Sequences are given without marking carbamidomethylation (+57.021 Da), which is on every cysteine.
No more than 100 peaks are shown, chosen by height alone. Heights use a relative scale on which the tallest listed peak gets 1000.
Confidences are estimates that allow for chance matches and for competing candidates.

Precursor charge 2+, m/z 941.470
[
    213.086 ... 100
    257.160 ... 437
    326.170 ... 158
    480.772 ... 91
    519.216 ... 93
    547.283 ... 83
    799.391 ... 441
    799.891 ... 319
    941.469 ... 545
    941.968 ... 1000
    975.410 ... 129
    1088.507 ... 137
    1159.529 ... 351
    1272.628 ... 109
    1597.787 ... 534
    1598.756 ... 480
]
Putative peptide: GGGIPDLIAIYQDASGNAK + a sodium ion in place of a proton (+21.982 Da) (site open)
Match confidence: 40%
Alternative assignments: nothing close
Interpreted peaks:
* 213.09 = PD internal
* 326.17 = IPD internal
* 547.28 = y6
* 799.39 = y15^2+
* 799.89 = y15^2+ isotope
* 941.47 = prec^2+
* 941.97 = prec^2+ isotope
* 975.41 = y9
* 1088.51 = y10
* 1159.53 = y11
* 1272.63 = y12
* 1597.79 = y15

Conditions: Organism(s): Pseudomonas aeruginosa PAO1. Experimental condition: material: cells; medium: M9 minimal medium; time: 16 h (mid-log phase). Digested with trypsin. Acquisition instrument: Q Exactive.